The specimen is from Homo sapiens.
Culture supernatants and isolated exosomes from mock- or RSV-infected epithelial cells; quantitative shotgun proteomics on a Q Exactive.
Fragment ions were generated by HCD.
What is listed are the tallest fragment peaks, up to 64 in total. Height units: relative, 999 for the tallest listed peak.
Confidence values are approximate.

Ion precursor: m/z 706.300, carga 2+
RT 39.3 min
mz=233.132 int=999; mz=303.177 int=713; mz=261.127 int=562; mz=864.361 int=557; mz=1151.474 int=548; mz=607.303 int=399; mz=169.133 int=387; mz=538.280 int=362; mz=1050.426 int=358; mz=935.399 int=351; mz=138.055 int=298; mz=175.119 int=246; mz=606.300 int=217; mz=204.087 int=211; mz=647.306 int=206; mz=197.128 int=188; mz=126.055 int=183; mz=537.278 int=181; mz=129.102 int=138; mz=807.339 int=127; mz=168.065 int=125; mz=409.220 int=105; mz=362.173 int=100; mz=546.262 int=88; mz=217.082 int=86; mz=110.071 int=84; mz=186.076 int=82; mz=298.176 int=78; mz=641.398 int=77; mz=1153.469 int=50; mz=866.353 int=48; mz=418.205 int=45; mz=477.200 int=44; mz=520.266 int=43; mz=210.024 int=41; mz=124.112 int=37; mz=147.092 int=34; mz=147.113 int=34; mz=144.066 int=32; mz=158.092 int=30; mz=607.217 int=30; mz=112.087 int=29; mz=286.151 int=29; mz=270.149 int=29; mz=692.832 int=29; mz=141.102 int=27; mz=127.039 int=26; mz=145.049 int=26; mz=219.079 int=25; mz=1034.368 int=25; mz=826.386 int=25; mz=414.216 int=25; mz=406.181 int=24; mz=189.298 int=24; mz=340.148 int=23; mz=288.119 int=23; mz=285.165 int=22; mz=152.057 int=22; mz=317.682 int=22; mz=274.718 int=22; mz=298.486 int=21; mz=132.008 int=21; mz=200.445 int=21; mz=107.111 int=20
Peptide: M(ox)LTDAGC(cam)TQDQR [firm, 99%]
Mods: oxidation on M1 and carbamidomethylation on C7
Molecular formula: C53H90N18O23S2
Matched intensity: 60%
Backbone bonds with an ion: 10 of 11
Organism: Homo sapiens
Observed mass: 1410.585 Da
Ion assignments: 233.132 [a2] | 303.177 [y2] | 261.127 [b2] | 864.361 [y7] | 1151.474 [y10] | 1050.426 [y9] | 935.399 [y8] | 175.119 [y1] | 647.306 [y5] | 197.128 [b2-CH4SO] | 807.339 [y6] | 362.173 [b3] | 546.262 [y4] | 217.082 [int(TD)] | 298.176 [b3-CH4SO] | 418.205 [y3] | 477.200 [b4] | 158.092 [y1-NH3] | 112.087 [Imm-R-NH3] | 286.151 [y2-NH3] | 288.119 [int(TDA)] | 285.165 [y2-H2O]